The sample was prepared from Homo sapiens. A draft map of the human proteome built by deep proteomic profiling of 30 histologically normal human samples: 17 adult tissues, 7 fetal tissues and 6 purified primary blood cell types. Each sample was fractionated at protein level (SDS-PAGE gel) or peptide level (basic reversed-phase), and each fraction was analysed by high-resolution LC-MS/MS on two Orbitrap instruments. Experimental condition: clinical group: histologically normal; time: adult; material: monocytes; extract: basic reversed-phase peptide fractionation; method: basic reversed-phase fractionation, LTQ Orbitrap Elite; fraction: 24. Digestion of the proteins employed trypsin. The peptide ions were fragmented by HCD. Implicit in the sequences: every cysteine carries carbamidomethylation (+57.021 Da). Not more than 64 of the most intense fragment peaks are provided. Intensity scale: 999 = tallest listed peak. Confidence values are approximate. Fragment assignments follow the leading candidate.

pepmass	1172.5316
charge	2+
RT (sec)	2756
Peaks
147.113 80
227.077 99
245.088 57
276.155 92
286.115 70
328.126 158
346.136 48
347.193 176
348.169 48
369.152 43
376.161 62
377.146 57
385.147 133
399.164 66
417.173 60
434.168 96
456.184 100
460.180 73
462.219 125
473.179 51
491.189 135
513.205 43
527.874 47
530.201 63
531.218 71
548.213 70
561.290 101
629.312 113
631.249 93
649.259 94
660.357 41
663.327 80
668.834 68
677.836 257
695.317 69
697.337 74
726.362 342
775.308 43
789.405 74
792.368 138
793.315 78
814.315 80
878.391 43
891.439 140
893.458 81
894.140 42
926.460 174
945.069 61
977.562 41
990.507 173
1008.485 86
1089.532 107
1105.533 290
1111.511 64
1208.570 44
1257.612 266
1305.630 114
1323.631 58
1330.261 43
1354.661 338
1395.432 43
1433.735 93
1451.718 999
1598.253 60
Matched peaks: y1 = 147.113, y2 = 276.155, y3 = 347.193, y4 = 462.219, y5 = 561.290, y6 = 660.357, y7 = 789.405, y8 = 926.460, y11 = 1257.612, y12 = 1354.661, y12(2+) = 677.836, y13 = 1451.718, y13(2+) = 726.362, b3 = 245.088, b4 = 346.136, b6 = 460.180, b9 = 631.249, y12-18(2+) = 668.834, b3-18 = 227.077, b4-18 = 328.126, b5-18 = 385.147, int. GGFD = 377.146, int. PPPAYH = 663.327, int. PPAYHE = 695.317
Call: [Carbamyl]-GGSTGGGGGFDPPPAYHEVVDAEK (confidence 0.99)
Chemical formula: C101H146N28O37
Theoretical neutral mass: 2343.0404 Da
Share of listed intensity explained: 55%
Bond coverage: 15 of 23
Organism: Homo sapiens
Observed mass: 2343.049 Da
Order taken from the database: G1-S3, F10-D11, P14-Y16